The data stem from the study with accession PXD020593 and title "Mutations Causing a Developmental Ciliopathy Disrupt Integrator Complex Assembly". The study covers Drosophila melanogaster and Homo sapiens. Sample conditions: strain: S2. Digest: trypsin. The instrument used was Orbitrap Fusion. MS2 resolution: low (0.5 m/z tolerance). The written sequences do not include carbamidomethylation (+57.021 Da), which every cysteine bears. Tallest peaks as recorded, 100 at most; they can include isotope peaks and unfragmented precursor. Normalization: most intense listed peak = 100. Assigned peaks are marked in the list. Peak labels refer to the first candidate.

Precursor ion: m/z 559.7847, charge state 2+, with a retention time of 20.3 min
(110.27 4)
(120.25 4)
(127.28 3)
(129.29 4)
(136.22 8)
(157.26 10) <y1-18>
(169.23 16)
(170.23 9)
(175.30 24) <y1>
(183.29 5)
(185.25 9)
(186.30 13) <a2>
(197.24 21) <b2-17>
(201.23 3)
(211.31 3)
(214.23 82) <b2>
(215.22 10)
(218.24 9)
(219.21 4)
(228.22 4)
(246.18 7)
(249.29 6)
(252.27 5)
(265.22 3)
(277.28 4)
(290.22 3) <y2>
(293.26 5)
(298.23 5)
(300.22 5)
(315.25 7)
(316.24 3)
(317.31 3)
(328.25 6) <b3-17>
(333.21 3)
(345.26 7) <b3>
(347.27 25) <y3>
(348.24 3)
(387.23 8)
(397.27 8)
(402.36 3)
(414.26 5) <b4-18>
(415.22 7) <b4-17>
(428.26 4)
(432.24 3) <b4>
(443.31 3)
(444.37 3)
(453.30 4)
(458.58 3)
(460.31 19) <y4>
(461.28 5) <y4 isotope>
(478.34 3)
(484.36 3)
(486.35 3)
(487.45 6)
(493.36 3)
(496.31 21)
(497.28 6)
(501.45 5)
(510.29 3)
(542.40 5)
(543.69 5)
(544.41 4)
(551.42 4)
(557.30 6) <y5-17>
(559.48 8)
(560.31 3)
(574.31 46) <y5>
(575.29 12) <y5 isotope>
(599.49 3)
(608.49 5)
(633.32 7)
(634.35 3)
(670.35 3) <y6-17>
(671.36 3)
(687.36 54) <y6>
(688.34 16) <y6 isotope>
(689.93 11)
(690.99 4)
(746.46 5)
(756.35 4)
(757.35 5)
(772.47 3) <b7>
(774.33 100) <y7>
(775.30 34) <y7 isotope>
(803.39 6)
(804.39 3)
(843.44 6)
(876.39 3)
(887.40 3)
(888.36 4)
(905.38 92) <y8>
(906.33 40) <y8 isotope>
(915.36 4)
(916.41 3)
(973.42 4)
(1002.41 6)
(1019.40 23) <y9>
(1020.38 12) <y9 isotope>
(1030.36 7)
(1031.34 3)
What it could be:
- VNMSLNLGDR	almost certain, 99%
Modified residues: none; Calculated monoisotopic mass: 1117.5550 Da; Bond coverage: 9 of 9; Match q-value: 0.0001; Measured neutral mass: 1117.555 Da; Order not shown by the fragments: none